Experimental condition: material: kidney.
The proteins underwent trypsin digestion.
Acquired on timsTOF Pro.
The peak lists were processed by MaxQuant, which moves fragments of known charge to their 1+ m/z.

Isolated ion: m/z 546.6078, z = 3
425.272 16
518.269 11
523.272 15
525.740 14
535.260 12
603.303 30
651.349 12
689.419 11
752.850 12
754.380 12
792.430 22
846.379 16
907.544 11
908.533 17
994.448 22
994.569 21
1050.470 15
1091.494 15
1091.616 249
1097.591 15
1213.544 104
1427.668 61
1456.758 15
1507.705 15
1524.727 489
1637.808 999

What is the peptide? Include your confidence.
IPK[+86.0368]YGFNEGHSFR
Assignment confidence: good, 90%
Not ruled out: none

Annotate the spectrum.
prec at 1637.808; y12 at 1524.727; y10 at 1213.544; y11 at 1427.668; y5 at 603.303; b6 at 792.430; y7 at 846.379; b3 at 425.272; y9 at 1050.470; y12-NH3 at 1507.705; y9++ at 525.740; b8++ at 518.269